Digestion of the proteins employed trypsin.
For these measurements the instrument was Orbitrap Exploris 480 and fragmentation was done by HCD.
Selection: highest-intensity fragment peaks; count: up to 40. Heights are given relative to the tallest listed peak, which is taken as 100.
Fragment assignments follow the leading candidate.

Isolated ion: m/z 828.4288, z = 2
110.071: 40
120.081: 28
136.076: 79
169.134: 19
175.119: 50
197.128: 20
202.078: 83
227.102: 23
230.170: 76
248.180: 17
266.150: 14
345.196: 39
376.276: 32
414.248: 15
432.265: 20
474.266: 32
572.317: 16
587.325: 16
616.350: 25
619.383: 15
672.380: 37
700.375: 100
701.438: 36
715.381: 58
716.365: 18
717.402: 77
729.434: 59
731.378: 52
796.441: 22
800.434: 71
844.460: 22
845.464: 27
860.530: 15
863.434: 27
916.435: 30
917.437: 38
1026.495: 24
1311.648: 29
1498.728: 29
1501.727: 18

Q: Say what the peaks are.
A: y1 = 175.12, y4 = 474.27, b1 = 345.20, b3 = 587.33, b4 = 716.37, b5 = 863.43, b6 = 1026.50, F immonium = 120.08, Y immonium = 136.08, whole tag = 230.17

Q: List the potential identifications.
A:
#1 [+229.1629]-DLEEFYVGEVAR 99%

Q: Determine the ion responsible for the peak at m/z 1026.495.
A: The ion b6 accounts for m/z 1026.495: the first 6 residues (DLEEFY), charge 1+.

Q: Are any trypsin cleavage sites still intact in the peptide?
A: No missed sites.

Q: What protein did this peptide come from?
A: LysM peptidoglycan-binding domain-containing protein (EU348_16130, A0A411DQH9, Chryseobacterium indologenes), residues 184 to 195.